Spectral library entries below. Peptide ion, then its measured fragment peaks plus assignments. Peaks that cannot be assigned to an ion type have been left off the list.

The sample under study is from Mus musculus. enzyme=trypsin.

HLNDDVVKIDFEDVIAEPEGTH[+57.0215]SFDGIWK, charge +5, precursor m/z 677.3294
102.055,153 imm. E | 110.071,198 imm. H | 120.081,514 imm. F | 129.102,283 y1-18 | 130.086,106 y1-17
147.113,189 y1 | 157.133,89 int IA-28 | 159.091,293 imm. W | 173.092,156 int AE-28 | 185.128,148 int IA
199.107,82 int EP-28 | 201.087,148 int AE | 223.155,92 a2 | 227.102,86 int EP | 251.150,212 b2
333.191,279 y2 | 392.146,85 int DFE | 477.561,134 y12^3 | 503.296,148 y4 | 595.245,112 b5
602.789,109 y10^2 | 667.310,102 y11^2 | 694.314,198 b6 | 706.831,81 y12-18^2 | 713.351,83 b12^2
715.837,1000 y12^2 | 765.384,91 y6 | 770.866,837 b13^2 | 780.357,87 y13^2 | 793.382,419 b7
815.878,316 y14^2 | 820.401,232 b14^2 | 852.422,123 y7 | 872.416,114 y15^2 | 1046.503,87 y8
Confidence in the match: 90%